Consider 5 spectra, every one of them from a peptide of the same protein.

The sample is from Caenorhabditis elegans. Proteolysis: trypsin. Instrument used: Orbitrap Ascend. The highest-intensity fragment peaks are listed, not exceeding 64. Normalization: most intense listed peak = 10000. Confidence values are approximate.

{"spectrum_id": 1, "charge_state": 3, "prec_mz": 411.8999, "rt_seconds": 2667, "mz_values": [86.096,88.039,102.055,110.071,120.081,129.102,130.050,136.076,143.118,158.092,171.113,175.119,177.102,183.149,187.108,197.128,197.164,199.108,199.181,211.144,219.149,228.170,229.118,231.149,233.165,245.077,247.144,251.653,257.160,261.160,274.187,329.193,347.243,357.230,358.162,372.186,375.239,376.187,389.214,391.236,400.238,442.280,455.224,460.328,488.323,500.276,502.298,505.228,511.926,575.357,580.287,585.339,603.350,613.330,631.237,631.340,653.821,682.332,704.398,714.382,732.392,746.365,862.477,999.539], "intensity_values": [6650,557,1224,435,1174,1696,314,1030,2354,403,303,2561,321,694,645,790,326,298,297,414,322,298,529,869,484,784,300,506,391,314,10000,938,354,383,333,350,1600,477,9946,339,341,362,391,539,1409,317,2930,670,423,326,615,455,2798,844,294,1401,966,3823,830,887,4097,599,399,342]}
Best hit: KVFLDEIDVR
ID confidence: 99%
Assignments: 86.096 is imm L/I, 88.039 is imm D, 102.055 is imm E, 120.081 is imm F, 158.092 is y1-NH3, 175.119 is y1, 211.144 is b2-NH3, 219.149 is VF-CO internal, 228.170 is b2, 229.118 is LD internal, 233.165 is FL-CO internal, 245.077 is DE internal, 247.144 is VF internal, 251.653 is y4²⁺, 257.160 is y2-NH3, 261.160 is FL internal, 274.187 is y2, 347.243 is a3, 357.230 is b3-H2O, 358.162 is LDE internal, 372.186 is y3-NH3, 375.239 is b3, 376.187 is FLD internal, 389.214 is y3, 460.328 is a4, 488.323 is b4, 502.298 is y4, 505.228 is FLDE internal, 575.357 is a5, 585.339 is b5-H2O, 603.350 is b5, 613.330 is y5-H2O, 631.340 is y5, 704.398 is a6, 714.382 is b6-H2O, 732.392 is b6, 746.365 is y6

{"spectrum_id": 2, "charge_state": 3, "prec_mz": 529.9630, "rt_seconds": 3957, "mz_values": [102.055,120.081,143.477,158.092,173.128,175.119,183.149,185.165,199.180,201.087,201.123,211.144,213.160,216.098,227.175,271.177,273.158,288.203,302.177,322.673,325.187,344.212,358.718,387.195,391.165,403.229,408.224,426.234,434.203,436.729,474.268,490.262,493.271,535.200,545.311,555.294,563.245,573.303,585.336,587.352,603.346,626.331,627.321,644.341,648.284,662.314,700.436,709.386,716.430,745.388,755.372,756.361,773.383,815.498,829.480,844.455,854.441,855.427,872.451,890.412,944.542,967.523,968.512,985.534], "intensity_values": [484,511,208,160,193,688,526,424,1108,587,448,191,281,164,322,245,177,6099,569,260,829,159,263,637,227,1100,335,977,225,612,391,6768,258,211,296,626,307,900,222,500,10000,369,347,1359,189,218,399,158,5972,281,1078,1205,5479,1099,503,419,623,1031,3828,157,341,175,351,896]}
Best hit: PINTFAEVLISDLR
ID confidence: 99%
Assignments: 102.055 is imm E, 120.081 is imm F, 158.092 is y1-NH3, 173.128 is IS-CO internal, 175.119 is y1, 183.149 is a2, 185.165 is VL-CO internal, 199.180 is LI-CO internal, 201.087 is AE internal, 201.123 is IS internal, 211.144 is b2, 213.160 is VL internal, 216.098 is NT internal, 227.175 is LI internal, 271.177 is y2-NH3, 288.203 is y2, 302.177 is y5²⁺, 325.187 is b3, 358.718 is y6²⁺, 403.229 is y3, 408.224 is b4-H2O, 426.234 is b4, 434.203 is NTFA internal, 490.262 is y4, 545.311 is a5, 555.294 is b5-H2O, 573.303 is b5, 585.336 is y5-H2O, 603.346 is y5, 626.331 is b6-H2O, 644.341 is b6, 716.430 is y6, 745.388 is a7, 755.372 is b7-H2O, 756.361 is b7-NH3, 773.383 is b7, 815.498 is y7, 844.455 is a8, 854.441 is b8-H2O, 855.427 is b8-NH3, 872.451 is b8, 944.542 is y8, 967.523 is b9-H2O, 968.512 is b9-NH3, 985.534 is b9

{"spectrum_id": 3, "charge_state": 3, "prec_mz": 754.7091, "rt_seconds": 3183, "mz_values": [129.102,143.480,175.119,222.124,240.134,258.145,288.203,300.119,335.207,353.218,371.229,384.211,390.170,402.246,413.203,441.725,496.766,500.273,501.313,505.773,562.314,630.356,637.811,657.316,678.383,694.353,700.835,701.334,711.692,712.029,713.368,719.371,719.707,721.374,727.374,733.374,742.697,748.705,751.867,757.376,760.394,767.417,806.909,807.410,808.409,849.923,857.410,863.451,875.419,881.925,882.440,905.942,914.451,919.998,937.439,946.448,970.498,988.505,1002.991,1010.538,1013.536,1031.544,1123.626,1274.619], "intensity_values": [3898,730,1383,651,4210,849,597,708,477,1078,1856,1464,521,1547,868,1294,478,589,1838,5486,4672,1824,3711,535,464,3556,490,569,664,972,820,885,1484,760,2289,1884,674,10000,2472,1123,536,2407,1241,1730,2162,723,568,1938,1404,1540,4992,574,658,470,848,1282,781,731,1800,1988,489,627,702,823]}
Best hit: EKIEM(ox)LDLC(triox)LKDHEVNIR
ID confidence: 90%
Assignments: 175.119 is y1, 240.134 is b2-H2O, 258.145 is b2, 288.203 is y2, 353.218 is b3-H2O, 371.229 is b3, 384.211 is y6²⁺, 390.170 is IEM(ox) internal, 402.246 is y3, 441.725 is y7²⁺, 496.766 is y8-H2O²⁺, 500.273 is b4, 501.313 is y4, 505.773 is y8²⁺, 562.314 is y9²⁺, 630.356 is y5, 637.811 is y10²⁺, 694.353 is y11²⁺, 711.692 is y17³⁺, 712.029 is y17³⁺ iso1, 733.374 is precursor-CH4SO³⁺, 748.705 is precursor-H2O³⁺, 751.867 is y12²⁺, 760.394 is b6, 767.417 is y6, 808.409 is y13²⁺, 849.923 is y14-CH4SO²⁺, 857.410 is b7-H2O, 875.419 is b7, 881.925 is y14²⁺, 882.440 is y7, 914.451 is y15-CH4SO²⁺, 937.439 is y15-H2O²⁺, 946.448 is y15²⁺, 970.498 is b8-H2O, 988.505 is b8, 1002.991 is y16²⁺, 1010.538 is y8, 1123.626 is y9, 1274.619 is y10

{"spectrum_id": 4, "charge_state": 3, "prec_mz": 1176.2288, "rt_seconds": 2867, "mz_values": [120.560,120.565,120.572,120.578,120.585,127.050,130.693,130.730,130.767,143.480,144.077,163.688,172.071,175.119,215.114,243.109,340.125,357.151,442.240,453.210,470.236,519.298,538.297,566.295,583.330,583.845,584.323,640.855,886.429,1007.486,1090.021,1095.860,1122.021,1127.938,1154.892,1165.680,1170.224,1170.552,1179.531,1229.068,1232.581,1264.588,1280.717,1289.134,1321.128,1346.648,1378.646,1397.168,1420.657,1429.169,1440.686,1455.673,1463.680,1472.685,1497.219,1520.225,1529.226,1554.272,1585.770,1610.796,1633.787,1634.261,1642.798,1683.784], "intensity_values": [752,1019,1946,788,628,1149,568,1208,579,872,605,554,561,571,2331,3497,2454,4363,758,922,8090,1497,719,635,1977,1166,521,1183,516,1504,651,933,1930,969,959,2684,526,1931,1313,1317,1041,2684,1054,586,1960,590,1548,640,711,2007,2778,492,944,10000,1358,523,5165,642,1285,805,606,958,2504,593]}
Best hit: (cam)-NANLISTDIAVDNDVNM(ox)EEDDKPGPSRPATVR
ID confidence: 85%
Assignments: 144.077 is a1, 172.071 is b1, 175.119 is y1, 215.114 is a2, 243.109 is b2, 340.125 is b3-NH3, 357.151 is b3, 442.240 is a4, 453.210 is b4-NH3, 470.236 is b4, 519.298 is y10²⁺, 566.295 is b5-NH3, 640.855 is y12²⁺, 886.429 is b8, 1007.486 is y18²⁺, 1090.021 is y20-CH4SO²⁺, 1122.021 is y20²⁺, 1154.892 is precursor-CH4SO³⁺, 1165.680 is y11, 1170.224 is precursor-H2O³⁺, 1170.552 is precursor-NH3³⁺, 1179.531 is y21²⁺, 1229.068 is y22²⁺, 1232.581 is y23-CH4SO²⁺, 1264.588 is y23²⁺, 1280.717 is y12, 1289.134 is y24-CH4SO²⁺, 1321.128 is y24²⁺, 1346.648 is y25-CH4SO²⁺, 1378.646 is y25²⁺, 1397.168 is y26-CH4SO²⁺, 1420.657 is y26-NH3²⁺, 1429.169 is y26²⁺, 1440.686 is y27-CH4SO²⁺, 1463.680 is y27-H2O²⁺, 1472.685 is y27²⁺, 1497.219 is y28-CH4SO²⁺, 1520.225 is y28-H2O²⁺, 1529.226 is y28²⁺, 1585.770 is y29²⁺, 1610.796 is y30-CH4SO²⁺, 1633.787 is y30-H2O²⁺, 1634.261 is y30-NH3²⁺, 1642.798 is y30²⁺

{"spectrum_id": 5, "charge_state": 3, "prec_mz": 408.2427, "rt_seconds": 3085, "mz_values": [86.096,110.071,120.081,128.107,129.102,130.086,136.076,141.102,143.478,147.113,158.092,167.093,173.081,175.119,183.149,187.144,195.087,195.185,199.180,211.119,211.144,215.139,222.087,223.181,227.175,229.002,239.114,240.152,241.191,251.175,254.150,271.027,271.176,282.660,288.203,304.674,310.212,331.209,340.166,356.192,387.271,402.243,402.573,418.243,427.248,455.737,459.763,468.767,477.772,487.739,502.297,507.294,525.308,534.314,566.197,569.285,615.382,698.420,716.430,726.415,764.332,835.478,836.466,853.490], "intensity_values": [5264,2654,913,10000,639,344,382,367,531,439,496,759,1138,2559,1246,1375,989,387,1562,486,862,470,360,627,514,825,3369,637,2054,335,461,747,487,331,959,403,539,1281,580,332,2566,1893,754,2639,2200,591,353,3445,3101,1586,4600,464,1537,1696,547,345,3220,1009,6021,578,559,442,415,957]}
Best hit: (ac)-LITHTLDVIR
ID confidence: 85%
Assignments: 86.096 is imm L/I, 110.071 is imm H, 128.107 is a1, 158.092 is y1-NH3, 175.119 is y1, 187.144 is IT-CO internal, 211.119 is TH-CO internal, 215.139 is IT internal, 239.114 is TH internal, 241.191 is a2, 251.175 is b2-H2O, 254.150 is b4²⁺, 271.176 is y2-NH3, 288.203 is y2, 304.674 is b5²⁺, 387.271 is y3, 402.243 is precursor-H2O³⁺, 418.243 is y7-H2O²⁺, 427.248 is y7²⁺, 468.767 is y8-H2O²⁺, 477.772 is y8²⁺, 502.297 is y4, 507.294 is b4, 525.308 is y9-H2O²⁺, 534.314 is y9²⁺, 615.382 is y5, 698.420 is y6-H2O, 716.430 is y6, 835.478 is y7-H2O, 853.490 is y7

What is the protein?
Condensin complex subunit capg-1 (capg-1, G5EFJ4).

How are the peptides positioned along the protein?
KVFLDEIDVR (130-139), EKIEMLDLCLKDHEVNIR (339-356), LITHTLDVIR (434-443), PINTFAEVLISDLR (452-465), NANLISTDIAVDNDVNMEEDDKPGPSRPATVR (1055-1086).

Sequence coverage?
84/1153 residues (7%).